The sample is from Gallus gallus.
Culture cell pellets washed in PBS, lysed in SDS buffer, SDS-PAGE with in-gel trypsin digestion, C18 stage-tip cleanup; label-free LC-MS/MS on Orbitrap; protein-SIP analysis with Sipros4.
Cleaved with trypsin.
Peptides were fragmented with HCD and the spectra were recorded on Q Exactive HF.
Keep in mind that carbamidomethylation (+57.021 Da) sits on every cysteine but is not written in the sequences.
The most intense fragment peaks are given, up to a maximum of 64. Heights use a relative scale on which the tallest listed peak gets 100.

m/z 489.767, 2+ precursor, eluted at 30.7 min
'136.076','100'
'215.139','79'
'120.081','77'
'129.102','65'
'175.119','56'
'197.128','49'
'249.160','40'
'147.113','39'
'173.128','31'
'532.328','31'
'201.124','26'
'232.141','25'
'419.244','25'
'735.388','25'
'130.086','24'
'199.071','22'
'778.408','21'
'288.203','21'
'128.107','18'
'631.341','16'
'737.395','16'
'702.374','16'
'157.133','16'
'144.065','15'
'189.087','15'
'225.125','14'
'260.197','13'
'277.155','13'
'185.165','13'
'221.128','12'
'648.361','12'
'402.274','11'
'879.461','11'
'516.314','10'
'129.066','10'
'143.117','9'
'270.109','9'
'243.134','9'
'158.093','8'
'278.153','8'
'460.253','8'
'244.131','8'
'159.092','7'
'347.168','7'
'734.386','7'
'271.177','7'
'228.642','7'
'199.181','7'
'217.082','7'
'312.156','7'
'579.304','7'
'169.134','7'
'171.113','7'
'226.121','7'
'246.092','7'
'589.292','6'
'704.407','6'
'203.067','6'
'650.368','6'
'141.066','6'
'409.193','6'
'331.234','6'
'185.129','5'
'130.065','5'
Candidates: {"VTFDELVR": 0.98}
Mods: none
Molecular formula: C44H71N11O14
Share of listed intensity explained: 22%
Measured neutral mass: 977.519 Da
Order taken from the database: E5-V7
Ions assigned: 175.119 y1, 516.314 y4, 631.341 y5, 778.408 y6, 879.461 y7, 201.124 b2, 158.093 y1-NH3, 173.128 a2, 120.081 imm. F